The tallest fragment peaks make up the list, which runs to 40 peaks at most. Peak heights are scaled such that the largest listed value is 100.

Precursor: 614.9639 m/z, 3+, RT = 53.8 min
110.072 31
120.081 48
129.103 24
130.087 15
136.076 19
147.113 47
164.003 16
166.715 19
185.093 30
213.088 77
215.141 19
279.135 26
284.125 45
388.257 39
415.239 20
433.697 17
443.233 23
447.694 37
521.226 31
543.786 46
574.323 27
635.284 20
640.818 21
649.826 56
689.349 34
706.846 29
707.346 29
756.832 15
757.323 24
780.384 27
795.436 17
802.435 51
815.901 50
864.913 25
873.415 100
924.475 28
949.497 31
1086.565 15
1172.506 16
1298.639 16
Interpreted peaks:
  147.113 y1 +K
  388.257 y4 +GAL
  574.323 y6 +AN(deam)
  689.349 y7 +D
  802.435 y8 +L
  949.497 y9 +F
  1086.565 y10 +H
  543.786 y10^2
  1298.639 y12 +PD
  649.826 y12^2
  706.846 y13^2 +N
  780.384 y14^2 +F
  815.901 y15^2 +A
  873.415 y16^2 +D
  213.088 b2 +PD
  284.125 b3 +A
  757.323 b7
  447.694 b8^2 +H
  521.226 b9^2 +F
  635.284 b11^2 +LD
  756.832 b14^2 +AN(deam)G
  129.103 y1-18
  130.087 y1-17
  640.818 y12-18^2
  185.093 a2
  110.072 imm. H
  120.081 imm. F
  707.346 y13^2 13C
Best candidate: PDAFNPDHFLDAN(deam)GALK
Confidence: secure, 99%
Calculated mass: 1841.8584 Da
Explained intensity: 81%
Cleavages seen: 13 of 16
Stretches of unproven order: P6-D7, A12-N13, A15-L16

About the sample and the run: Derived from Homo sapiens. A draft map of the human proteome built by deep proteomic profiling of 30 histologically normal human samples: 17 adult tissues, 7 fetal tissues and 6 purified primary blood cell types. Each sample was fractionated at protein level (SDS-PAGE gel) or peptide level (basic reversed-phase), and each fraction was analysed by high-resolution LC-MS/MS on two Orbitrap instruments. Sample details: clinical group: histologically normal; time: adult; material: liver; extract: basic reversed-phase peptide fractionation; method: basic reversed-phase fractionation, LTQ Orbitrap Velos; fraction: 05. Protein cleavage by trypsin. Fragmented using HCD.